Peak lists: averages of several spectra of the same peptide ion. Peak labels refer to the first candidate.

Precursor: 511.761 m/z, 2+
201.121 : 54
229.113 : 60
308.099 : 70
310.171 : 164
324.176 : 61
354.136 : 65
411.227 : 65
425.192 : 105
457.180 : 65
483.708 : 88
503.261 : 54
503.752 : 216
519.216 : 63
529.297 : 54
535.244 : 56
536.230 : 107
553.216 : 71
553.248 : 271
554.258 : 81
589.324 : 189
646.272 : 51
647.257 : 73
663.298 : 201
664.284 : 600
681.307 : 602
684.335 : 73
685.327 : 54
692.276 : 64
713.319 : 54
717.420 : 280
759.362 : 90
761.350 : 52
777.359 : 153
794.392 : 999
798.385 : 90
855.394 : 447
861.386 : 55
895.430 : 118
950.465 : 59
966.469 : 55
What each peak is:
201.121  a(2)+
229.113  b(2)+
310.171  y(2)+
425.192  y(3)+
535.244  y(4)-H2O+
536.230  y(4)-NH3+
553.248  y(4)+
554.258  y(4)+ 13C
663.298  y(5)-H2O+
664.284  y(5)-NH3+
681.307  y(5)+
685.327  a(6)+
713.319  b(6)+
777.359  y(6)-NH3+
794.392  y(6)+
Interpretation: EVLQQDYK
Conf.: 0.99
Theoretical neutral mass: 1021.5080 Da | Explained intensity: 58%

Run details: organism=Zea mays. The method of fragmentation was CID.